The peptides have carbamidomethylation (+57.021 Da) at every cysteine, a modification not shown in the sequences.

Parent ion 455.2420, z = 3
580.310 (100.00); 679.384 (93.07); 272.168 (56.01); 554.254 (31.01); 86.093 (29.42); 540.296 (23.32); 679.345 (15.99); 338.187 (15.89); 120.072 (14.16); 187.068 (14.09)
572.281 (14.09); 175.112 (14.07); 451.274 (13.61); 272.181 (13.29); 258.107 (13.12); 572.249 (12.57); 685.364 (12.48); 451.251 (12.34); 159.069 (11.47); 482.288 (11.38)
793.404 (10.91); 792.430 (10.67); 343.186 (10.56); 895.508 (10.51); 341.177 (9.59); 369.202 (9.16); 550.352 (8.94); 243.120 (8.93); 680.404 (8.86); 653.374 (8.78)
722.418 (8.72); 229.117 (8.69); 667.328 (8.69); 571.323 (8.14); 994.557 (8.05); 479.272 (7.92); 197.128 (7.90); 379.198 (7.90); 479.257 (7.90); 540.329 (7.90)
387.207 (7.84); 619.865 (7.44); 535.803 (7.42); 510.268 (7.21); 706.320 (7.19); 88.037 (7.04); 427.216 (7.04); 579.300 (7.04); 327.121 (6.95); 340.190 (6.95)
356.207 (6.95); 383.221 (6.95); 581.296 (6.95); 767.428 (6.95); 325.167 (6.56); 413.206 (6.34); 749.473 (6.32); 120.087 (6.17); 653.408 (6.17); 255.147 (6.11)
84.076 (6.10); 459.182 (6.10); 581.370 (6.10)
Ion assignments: y2 +YR (338.187); y3 +I (451.274); y4 +E (580.310); y5 +V (679.384); y5^2+ (340.190); b2 +DA (187.068); b3 +A (258.107); b6 +INS (572.281); b7 +L (685.364); b6-18 (554.254)
Best candidate: DAAINSLVEIYR
Confidence: 99%
Elemental formula: C60H98N16O20 | Monoisotopic mass: 1362.7143 Da | Bond coverage: 7 of 11 | Order not fixed by the main ion series: D1-A2, I4-S6, Y11-R12

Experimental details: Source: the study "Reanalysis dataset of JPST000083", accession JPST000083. The sample was taken from Homo sapiens. Conditions of this sample: strain: 414C2 induced pluripotent stem cell line; material: cells. Proteins were proteolysed with trypsin. The mass spectrometer was TripleTOF 5600.